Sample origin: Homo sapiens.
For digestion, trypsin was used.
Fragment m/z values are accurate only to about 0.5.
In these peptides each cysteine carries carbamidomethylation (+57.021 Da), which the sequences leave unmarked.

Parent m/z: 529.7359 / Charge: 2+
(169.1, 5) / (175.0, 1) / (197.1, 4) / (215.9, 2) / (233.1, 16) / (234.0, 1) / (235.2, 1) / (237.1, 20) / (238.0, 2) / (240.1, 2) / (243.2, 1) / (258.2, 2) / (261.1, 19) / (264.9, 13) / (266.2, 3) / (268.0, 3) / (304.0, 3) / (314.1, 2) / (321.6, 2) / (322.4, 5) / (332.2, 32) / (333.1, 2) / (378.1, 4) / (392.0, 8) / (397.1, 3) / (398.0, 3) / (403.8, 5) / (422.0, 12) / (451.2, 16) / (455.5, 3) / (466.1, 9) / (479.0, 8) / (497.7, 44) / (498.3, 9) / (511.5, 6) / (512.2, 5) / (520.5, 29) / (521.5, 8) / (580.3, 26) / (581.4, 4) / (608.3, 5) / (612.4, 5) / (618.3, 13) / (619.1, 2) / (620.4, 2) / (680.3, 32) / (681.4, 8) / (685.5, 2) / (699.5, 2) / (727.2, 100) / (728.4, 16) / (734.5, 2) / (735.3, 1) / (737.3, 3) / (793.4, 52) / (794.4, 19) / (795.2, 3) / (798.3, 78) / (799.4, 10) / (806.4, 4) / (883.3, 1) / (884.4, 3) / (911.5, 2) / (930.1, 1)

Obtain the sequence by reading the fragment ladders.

The precursor's neutral mass is 1057.457 Da, given m/z 529.7359 and charge 2+.

y series (read from the C-terminus; start 19.018, water plus a proton):
y 451.2: +432.2 = unidentified residues
y 580.3: +129.1 = E
y 727.2: +146.9 = F
y 798.3: +71.1 = A
Final y -> MH+: 260.2 = possibly E + M, or F + L/I, or L/I + M(+15.99), or P + Y

The b-ion series, read from the N-terminus, with a start of 1.007 (one proton):
b2 261.1: +260.1 = possibly E + M, or F + L/I, or L/I + M(+15.99), or P + Y
b3 332.2: +71.1 = A
b5 608.3: +276.1 = possibly E + F, or E + M(+15.99), or L/I + Y
b6 737.3: +129.0 = E
b7 884.4: +147.1 = a gap consistent with F, or M(+15.99)
What remains between the final b ion and the whole peptide (MH+, less water)? 156.1 = R

What the steps support is {260.1}AFEE{147.1}R; they leave the rest open.

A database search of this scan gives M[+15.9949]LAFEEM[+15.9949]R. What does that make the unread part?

M[+15.9949]L accounts for the 260.1 gap (calc. 260.119).
M[+15.9949] accounts for the 147.1 gap (calc. 147.035).
The whole peptide comes to 1057.457 Da, against 1057.457 measured.

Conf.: 99%
Peaks accounted for: 451.2: y3; 580.3: y4; 727.2: y5; 798.3: y6; 261.1: b2; 332.2: b3; 608.3: b5; 737.3: b6; 884.4: b7; 314.1: b3-H2O; 233.1: a2; 520.5: precursor-H2O++; 581.4: y4 M+1; 728.4: y5 M+1; 799.4: y6 M+1